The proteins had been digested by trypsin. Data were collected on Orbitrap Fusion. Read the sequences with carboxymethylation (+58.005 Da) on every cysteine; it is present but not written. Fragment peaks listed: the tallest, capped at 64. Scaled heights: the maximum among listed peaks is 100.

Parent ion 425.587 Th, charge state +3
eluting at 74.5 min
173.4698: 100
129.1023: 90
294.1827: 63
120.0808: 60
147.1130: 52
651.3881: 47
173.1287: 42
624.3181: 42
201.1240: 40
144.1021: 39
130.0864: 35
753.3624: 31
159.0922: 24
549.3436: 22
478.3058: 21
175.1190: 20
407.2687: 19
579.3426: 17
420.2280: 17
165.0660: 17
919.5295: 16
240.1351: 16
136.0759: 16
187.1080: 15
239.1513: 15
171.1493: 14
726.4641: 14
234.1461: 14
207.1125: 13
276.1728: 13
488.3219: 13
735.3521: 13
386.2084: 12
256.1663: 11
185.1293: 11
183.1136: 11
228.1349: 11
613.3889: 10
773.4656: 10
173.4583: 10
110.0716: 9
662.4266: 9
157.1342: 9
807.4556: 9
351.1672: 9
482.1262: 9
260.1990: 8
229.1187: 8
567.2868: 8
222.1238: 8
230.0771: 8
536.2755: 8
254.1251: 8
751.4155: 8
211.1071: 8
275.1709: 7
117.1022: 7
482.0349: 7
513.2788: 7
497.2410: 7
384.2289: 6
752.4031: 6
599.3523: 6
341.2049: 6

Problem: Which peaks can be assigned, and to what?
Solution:
y1	147.1130
y2	294.1827
y3	407.2687
y4	478.3058
y5	549.3436
y5++	275.1709
y6	662.4266
y8	919.5295
b2	228.1349
y1-H2O	129.1023
y1-NH3	130.0864
y2-H2O	276.1728
y7-NH3	773.4656
y10-H2O++	579.3426
b2-NH3	211.1071
internal LAA	256.1663
internal QLAA	384.2289
internal QKE	386.2084
F immonium	120.0808

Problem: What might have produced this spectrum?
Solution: VQKEQLAAIFK
Estimated probability: 99%

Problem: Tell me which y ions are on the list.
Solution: y1, y2, y3, y4, y5, y6 and y8.